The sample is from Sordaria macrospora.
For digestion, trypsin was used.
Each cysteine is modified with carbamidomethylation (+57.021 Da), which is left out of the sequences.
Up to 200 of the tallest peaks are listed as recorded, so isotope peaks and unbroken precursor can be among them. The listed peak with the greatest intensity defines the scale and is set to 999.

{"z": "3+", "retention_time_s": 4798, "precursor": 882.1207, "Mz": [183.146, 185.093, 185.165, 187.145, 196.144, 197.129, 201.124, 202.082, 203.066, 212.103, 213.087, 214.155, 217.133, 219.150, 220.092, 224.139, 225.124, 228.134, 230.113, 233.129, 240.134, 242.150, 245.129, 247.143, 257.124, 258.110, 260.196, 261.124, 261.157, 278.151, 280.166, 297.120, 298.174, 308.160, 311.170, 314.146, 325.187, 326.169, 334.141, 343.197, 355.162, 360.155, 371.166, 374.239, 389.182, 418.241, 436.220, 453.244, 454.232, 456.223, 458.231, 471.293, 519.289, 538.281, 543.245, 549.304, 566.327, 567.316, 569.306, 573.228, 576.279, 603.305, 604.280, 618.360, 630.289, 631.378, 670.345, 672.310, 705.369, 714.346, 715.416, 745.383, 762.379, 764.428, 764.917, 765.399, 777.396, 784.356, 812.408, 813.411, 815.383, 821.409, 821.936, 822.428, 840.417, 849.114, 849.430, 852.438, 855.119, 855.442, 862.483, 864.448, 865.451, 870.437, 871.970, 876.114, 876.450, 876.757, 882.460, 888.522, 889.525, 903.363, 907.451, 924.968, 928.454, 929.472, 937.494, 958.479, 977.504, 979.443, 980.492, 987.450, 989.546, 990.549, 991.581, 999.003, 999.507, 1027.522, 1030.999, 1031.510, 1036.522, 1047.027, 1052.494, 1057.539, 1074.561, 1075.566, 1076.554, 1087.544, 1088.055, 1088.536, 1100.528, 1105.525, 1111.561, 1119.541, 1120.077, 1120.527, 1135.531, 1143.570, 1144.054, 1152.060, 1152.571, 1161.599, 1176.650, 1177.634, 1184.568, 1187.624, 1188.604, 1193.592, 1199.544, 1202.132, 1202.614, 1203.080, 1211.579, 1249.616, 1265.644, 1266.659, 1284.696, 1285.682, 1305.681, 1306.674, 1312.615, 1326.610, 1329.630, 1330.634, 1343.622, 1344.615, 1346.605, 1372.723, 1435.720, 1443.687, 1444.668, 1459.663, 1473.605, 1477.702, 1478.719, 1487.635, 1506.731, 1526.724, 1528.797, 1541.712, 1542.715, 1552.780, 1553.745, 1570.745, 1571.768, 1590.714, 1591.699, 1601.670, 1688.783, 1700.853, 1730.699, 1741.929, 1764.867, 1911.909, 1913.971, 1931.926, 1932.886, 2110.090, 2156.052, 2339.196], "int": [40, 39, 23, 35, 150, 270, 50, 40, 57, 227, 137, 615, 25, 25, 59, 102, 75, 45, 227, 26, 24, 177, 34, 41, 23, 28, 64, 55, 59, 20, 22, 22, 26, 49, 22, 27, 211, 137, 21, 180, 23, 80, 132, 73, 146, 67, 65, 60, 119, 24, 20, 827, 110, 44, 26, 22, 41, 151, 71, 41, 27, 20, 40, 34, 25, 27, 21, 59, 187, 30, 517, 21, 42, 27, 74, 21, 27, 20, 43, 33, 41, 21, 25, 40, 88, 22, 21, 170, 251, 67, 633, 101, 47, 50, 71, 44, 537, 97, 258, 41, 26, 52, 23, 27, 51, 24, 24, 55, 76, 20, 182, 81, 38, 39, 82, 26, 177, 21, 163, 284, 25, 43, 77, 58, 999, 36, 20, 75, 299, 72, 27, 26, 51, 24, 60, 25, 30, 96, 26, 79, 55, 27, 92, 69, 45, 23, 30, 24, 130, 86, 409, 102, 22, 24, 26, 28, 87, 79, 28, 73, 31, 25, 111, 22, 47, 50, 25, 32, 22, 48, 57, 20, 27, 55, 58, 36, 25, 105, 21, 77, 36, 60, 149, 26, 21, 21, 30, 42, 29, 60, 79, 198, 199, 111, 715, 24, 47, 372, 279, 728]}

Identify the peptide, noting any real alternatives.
{"QITQLM[+15.9949]GDVDRSPLPDFPFPNIK": "99%"}

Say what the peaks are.
SP internal 185.09; PN internal 212.10; PD internal 213.09; a2 214.16; FP-CO internal 217.13; b2-H2O 224.14; b2-NH3 225.12; NI internal 228.13; TQ internal 230.11; b2 242.15; FP internal 245.13; y2 260.20; LM[+15.9949] internal 261.12; SPL-H2O internal 280.17; SPL internal 298.17; b3-H2O 325.19; b3-NH3 326.17; b3 343.20; PDF internal 360.16; y3 374.24; QLM[+15.9949] internal 389.18; b4-H2O 453.24; b4-NH3 454.23; PFPN internal 456.22; y4 471.29; b5-H2O 566.33; b5-NH3 567.32; PFPNI internal 569.31; PDFPF internal 604.28; y5 618.36; b12-NH3^2 672.31; b6-NH3 714.35; y6 715.42; y13^2 764.43; b14-NH3^2 777.40; y14^2 821.94; y7 862.48; parent-H2O^3 876.11; parent-NH3^3 876.45; y8 977.50; y18-CH4SO^2 999.00; y18^2 1031.00; y9-NH3 1057.54; y9 1074.56; y9 M+1 1075.57; b19^2 1087.54; b21-NH3^2 1184.57; y21-NH3^2 1193.59; b22^2 1249.62; y11 1284.70; b12-NH3 1343.62; b12-NH3 M+1 1344.62; b14-H2O 1552.78; b14-NH3 1553.75; y15 1741.93; b16-H2O 1764.87; b17-H2O 1911.91; y17 1913.97; y19-CH4SO 2110.09; b19-H2O 2156.05; y21-CH4SO 2339.20

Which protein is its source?
2,3-bisphosphoglycerate-independent phosphoglycerate mutase (SMACR_03693, A0A8S9A4J1), residues 268 to 290.

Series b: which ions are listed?
b2, b3, b19 and b22.